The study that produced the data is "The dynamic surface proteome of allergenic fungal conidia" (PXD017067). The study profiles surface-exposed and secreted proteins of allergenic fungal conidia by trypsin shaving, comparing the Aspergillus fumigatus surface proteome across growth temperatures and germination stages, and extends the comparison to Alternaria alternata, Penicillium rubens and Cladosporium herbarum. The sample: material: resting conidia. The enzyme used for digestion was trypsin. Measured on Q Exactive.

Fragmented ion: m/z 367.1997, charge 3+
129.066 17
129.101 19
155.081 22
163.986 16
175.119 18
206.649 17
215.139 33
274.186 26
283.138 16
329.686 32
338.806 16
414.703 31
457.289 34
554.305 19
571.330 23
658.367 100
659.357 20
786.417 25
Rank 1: IEAGASNGPKR
Confidence: 99%
Also possible: nothing close
Modified residues: none; Formula: C45H78N16O16; Calculated monoisotopic mass: 1098.5782 Da; Matched intensity: 67%; Source protein: Exo-beta-1,3-glucanase, putative (AFUA_3G07520, Q4WWY2); Neutral mass: 1098.577 Da; Termini: one end was not made by the enzyme; Order not fixed by the main ion series: I1-A3, G4-A5, G8-K10
Fragment annotation:
175.119,y1
457.289,y4
571.330,y5
658.367,y6
329.686,y6^2+
786.417,y8
554.305,y5-NH3
215.139,a2
129.066,internal-AG
155.081,internal-GP